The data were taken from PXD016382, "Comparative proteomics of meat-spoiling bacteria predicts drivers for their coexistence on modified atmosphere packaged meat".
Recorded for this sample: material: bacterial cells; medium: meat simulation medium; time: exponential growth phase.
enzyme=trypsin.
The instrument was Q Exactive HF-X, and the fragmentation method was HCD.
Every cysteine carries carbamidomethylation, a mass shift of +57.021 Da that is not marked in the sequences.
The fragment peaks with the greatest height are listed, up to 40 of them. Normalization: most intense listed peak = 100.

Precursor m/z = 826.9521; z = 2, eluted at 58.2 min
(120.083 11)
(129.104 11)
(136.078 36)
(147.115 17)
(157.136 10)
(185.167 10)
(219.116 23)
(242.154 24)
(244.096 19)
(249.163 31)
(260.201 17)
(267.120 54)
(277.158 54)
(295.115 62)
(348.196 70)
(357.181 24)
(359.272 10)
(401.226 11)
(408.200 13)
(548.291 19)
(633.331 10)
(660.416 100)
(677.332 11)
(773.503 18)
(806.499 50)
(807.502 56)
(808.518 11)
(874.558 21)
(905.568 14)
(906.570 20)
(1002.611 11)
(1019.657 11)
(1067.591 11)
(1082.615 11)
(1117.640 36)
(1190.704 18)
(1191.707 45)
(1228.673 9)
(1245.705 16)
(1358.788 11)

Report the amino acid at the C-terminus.
K, lysine.

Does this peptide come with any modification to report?
No, none to report.

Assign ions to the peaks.
120.083: Imm-F
129.104: y1-H2O
136.078: Imm-Y
147.115: y1
242.154: int(LQ)
244.096: int(QD)
260.201: y2
267.120: a2
295.115: b2
357.181: int(LQD)
359.272: y3
401.226: int(PGFV)
408.200: b3
660.416: y6
773.503: y7
874.558: y8
1002.611: y9
1117.640: y10
1228.673: y11-NH3
1245.705: y11
1358.788: y12

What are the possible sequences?
YMLQDQTLPGFVLK
Match confidence: almost certain
Other contenders: -

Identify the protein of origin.
Cellobiose phosphorylase (MX635_02795, A0AAW8R793, Carnobacterium divergens), residues 819 to 832.

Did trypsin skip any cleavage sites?
None.

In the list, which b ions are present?
b2 and b3.